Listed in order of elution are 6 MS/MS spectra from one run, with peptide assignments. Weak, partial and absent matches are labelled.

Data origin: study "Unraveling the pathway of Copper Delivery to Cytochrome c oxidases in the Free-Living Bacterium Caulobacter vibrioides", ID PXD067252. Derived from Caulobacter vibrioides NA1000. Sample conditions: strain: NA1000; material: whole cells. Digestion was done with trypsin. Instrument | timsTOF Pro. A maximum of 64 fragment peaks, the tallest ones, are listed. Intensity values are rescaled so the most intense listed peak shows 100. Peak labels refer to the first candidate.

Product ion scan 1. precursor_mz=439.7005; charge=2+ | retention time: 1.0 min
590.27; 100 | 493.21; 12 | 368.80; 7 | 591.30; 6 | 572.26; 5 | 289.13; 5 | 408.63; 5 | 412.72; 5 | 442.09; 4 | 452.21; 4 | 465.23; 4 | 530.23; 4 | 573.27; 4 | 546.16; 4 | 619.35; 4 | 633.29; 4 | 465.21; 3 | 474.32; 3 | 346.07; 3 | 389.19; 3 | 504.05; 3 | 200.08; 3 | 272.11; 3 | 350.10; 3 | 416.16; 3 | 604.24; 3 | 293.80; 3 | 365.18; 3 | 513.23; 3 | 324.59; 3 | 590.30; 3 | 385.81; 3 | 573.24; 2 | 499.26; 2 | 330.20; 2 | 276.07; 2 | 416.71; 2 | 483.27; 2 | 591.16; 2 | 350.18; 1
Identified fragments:
  272.11 b2-NH3+
  289.13 b2+
  493.21 y4+
  572.26 y5-H2O+
  573.24 y5-NH3+
  590.27 y5+
Rank 1: C[+57.0215]KPC[+57.0215]GTR, leaning
Precursor neutral mass: 877.386 Da

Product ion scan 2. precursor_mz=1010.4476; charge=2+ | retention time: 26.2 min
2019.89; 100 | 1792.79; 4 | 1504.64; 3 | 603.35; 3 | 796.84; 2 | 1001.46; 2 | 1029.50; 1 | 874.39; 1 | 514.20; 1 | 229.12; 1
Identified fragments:
  229.12 b2+
  603.35 y5+
  1001.46 precursor-H2O++
  1029.50 y9+
  1504.64 y13+
  2019.89 precursor+
Rank 1: IDSLSEGEC[+57.0215]HSSDLESVR, tentative
Precursor neutral mass: 2018.881 Da

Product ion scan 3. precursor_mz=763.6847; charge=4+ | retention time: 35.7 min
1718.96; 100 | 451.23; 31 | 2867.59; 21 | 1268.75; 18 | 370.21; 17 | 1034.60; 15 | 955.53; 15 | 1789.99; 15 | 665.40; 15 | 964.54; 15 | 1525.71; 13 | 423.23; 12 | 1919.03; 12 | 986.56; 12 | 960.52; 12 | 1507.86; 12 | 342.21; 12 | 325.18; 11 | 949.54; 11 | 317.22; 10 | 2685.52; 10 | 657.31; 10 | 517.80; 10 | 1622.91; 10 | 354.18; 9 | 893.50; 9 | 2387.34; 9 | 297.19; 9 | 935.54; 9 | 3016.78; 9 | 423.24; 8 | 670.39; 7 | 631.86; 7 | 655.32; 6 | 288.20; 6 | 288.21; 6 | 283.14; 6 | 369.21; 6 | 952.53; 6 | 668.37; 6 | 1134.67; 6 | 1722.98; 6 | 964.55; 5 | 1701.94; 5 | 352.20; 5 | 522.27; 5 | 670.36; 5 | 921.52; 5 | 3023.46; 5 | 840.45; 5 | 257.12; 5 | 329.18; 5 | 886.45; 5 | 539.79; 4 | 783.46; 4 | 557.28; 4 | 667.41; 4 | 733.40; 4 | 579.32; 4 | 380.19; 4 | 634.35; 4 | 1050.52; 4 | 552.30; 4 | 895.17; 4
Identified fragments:
  283.14 int. GGAP
  297.19 int. PAK
  317.22 y3+
  325.18 b8-NH3++
  329.18 int. TQV
  342.21 a5+
  352.20 b5-H2O+
  369.21 int. PTGL
  370.21 b5+
  380.19 int. PGGPA
  451.23 int. PGGPAA
  517.80 b12++
  557.28 int. PMTQV
  631.86 b14++
  670.36 int. PMTQVL
  670.39 y13++
  921.52 b11+
  960.52 b23-H2O++
  986.56 y9+
  1034.60 b12+
  1268.75 y12+
  1507.86 y15+
  1701.94 y18-NH3+
  1718.96 y18+
  1789.99 y19+
  1919.03 y20+
  2867.59 y31+
Rank 1: ALGGAPAKPTGLVEAPGGPAAPGKPMTQVLVAK, fairly confident
Precursor neutral mass: 3050.710 Da

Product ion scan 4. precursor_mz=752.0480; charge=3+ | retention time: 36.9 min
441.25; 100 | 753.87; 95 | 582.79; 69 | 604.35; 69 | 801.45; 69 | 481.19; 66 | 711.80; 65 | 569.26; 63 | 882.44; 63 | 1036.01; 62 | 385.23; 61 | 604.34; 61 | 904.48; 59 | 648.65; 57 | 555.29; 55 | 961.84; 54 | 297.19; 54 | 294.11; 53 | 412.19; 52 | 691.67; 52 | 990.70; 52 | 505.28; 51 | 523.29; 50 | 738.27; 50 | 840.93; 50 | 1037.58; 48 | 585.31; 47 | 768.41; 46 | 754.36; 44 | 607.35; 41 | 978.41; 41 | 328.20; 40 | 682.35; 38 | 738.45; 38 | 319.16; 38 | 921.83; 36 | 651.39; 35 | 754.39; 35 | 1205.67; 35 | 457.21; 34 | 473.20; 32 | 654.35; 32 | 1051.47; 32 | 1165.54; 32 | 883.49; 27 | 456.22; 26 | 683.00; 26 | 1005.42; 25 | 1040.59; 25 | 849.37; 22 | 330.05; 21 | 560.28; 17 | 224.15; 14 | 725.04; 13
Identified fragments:
  319.16 y3+
  441.25 y8++
  456.22 y4+
  555.29 y5+
  654.35 y6+
  768.41 y7+
  840.93 y17++
  978.41 b9+
  1037.58 y10+
  1205.67 y12+
Rank 1: LAELM[+15.9949]M[+15.9949]EAGAPAGVLNVVHGDK, fairly confident
Precursor neutral mass: 2253.122 Da

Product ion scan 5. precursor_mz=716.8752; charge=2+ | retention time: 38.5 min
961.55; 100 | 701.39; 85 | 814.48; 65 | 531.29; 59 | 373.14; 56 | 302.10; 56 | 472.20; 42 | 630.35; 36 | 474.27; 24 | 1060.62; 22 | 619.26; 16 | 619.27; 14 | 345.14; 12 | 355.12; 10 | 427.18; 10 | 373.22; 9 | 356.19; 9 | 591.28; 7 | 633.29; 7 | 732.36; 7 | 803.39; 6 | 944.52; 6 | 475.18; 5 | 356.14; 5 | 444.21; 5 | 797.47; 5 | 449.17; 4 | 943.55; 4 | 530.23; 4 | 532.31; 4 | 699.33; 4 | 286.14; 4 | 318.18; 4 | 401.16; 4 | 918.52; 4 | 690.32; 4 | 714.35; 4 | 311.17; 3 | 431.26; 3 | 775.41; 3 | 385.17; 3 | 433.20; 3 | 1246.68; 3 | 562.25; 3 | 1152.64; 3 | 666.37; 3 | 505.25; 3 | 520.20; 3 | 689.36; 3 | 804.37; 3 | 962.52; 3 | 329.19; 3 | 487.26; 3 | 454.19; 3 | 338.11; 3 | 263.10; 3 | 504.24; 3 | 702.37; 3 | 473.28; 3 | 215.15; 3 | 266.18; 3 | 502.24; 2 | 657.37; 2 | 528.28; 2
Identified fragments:
  302.10 b3+
  318.18 int. AVF
  355.12 b4-H2O+
  356.19 y3-NH3+
  373.14 b4+
  373.22 y3+
  444.21 a5+
  454.19 b5-H2O+
  472.20 b5+
  474.27 y4+
  531.29 y5+
  591.28 a6+
  619.27 b6+
  630.35 y6+
  701.39 y7+
  714.35 b7-H2O+
  732.36 b7+
  803.39 b8+
  814.48 y8+
  944.52 y9-NH3+
  961.55 y9+
  1060.62 y10+
  1246.68 y12+
Rank 1: DADAVFIAVGTPTR, confident
Precursor neutral mass: 1431.736 Da

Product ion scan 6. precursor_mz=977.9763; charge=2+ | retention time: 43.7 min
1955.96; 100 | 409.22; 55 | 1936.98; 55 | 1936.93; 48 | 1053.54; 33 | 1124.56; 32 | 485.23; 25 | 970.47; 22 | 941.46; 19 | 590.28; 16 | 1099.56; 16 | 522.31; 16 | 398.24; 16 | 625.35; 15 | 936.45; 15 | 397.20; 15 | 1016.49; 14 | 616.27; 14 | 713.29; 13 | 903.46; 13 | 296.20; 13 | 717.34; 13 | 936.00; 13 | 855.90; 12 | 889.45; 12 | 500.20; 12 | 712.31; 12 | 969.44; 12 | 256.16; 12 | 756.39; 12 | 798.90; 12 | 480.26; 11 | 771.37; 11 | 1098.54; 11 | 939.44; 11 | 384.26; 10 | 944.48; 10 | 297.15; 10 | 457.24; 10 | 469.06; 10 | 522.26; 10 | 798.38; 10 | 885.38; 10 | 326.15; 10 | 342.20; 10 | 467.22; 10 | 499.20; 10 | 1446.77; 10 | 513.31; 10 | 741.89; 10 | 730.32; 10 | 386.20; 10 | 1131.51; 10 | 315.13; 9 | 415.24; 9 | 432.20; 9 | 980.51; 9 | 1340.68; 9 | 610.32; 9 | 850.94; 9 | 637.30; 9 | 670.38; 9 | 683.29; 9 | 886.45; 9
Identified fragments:
  409.22 y3+
  457.24 a6+
  467.22 b6-H2O+
  485.23 b6+
  522.31 y4+
  616.27 b7+
  712.31 b8-H2O+
  713.29 b8-NH3+
  730.32 b8+
  771.37 y14++
  798.38 y15-NH3++
  885.38 b10-NH3+
  1053.54 y9+
  1124.56 y10+
Rank 1: AGDVAAMNTALDAMTIAYR, fairly confident
Precursor neutral mass: 1953.938 Da